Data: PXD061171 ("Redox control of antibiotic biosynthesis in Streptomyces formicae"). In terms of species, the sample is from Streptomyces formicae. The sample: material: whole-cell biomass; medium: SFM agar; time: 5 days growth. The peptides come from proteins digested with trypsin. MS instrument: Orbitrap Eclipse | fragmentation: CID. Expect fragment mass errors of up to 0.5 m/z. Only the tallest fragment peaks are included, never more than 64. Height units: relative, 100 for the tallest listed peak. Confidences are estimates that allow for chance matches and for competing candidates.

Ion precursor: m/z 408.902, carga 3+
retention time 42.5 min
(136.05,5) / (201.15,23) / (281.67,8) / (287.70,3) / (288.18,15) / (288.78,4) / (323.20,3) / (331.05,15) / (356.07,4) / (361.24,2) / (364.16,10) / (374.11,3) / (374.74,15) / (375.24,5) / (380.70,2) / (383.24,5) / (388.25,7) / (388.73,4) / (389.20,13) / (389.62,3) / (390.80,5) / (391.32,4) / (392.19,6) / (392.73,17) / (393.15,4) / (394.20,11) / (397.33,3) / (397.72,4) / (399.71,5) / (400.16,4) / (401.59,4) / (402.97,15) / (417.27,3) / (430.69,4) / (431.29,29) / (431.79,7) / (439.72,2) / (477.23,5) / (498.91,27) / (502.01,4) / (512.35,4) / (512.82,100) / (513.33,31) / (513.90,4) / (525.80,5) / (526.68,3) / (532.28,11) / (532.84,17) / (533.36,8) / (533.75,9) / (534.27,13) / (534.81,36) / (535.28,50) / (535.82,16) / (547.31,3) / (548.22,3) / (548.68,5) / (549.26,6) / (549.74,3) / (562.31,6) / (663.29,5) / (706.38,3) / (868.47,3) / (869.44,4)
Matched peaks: 201.15 [y3^2]; 663.29 [y5]; 389.20 [y6^2]; 417.27 [y7^2]; 392.19 [b1]; 562.31 [b3]; 281.67 [b3^2]; 331.05 [b4^2]; 383.24 [y3-H2O]; 431.29 [b2-H2O]; 364.16 [a1]; 534.27 [a3]; 402.97 [precursor-H2O^3]; 136.05 [imm. Y]
Call: [TMTpro]-SGLVYEPR
Reliability: probable, 95%
Monoisotopic mass: 1223.6835 Da
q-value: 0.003
From protein: Serine phosphatase RsbU, regulator of sigma subunit (KY5_2674c, A0A291Q7V0)
Protein positions: 400-407
Organism: Streptomyces formicae
Neutral mass: 1223.684 Da
Residues whose order the peaks leave open: E6-R8